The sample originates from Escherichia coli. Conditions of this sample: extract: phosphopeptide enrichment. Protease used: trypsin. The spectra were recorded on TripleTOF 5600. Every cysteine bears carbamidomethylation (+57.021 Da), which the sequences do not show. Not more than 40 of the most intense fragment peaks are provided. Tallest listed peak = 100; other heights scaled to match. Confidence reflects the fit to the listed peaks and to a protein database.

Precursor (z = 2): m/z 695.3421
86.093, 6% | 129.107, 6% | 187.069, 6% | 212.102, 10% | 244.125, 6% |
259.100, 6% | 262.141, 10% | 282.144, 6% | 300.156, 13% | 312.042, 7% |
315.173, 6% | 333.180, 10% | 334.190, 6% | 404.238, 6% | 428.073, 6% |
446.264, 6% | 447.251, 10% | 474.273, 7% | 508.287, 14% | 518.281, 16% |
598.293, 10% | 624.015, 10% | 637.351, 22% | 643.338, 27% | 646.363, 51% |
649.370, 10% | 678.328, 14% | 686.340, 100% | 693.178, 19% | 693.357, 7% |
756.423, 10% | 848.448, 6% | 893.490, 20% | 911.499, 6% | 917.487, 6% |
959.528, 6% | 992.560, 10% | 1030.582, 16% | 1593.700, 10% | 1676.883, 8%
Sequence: EGLVHIS(+79.97)QIADK 99%
Modifications: phosphorylation on S7; Calculated monoisotopic mass: 1388.6701 Da; Matched intensity: 60%; Bonds covered: 5 of 11; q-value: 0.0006; Organism: Escherichia coli; Measured neutral mass: 1388.670 Da; Order not shown by the fragments: E1-L3, V4-I6, S7-Q8, D11-K12
Identified fragments:
86.093, 6% ? | 129.107, 6% ? | 187.069, 6% ? | 212.102, 10% ? | 244.125, 6% ? |
259.100, 6% ? | 262.141, 10% y2 | 282.144, 6% b3-H2O | 300.156, 13% b3 | 312.042, 7% ? |
315.173, 6% ? | 333.180, 10% y3 | 334.190, 6% ? | 404.238, 6% ? | 428.073, 6% ? |
446.264, 6% y4 | 447.251, 10% y8-H3PO4²⁺ | 474.273, 7% ? | 508.287, 14% ? | 518.281, 16% b5-H2O |
598.293, 10% ? | 624.015, 10% ? | 637.351, 22% ? | 643.338, 27% y6-H3PO4 | 646.363, 51% precursor-H3PO4²⁺ |
649.370, 10% b6 | 678.328, 14% ? | 686.340, 100% precursor-H2O²⁺ | 693.178, 19% ? | 693.357, 7% ? |
756.423, 10% y7-H3PO4 | 848.448, 6% ? | 893.490, 20% y8-H3PO4 | 911.499, 6% ? | 917.487, 6% ? |
959.528, 6% b9-H3PO4 | 992.560, 10% y9-H3PO4 | 1030.582, 16% b10-H3PO4 | 1593.700, 10% ? | 1676.883, 8% ?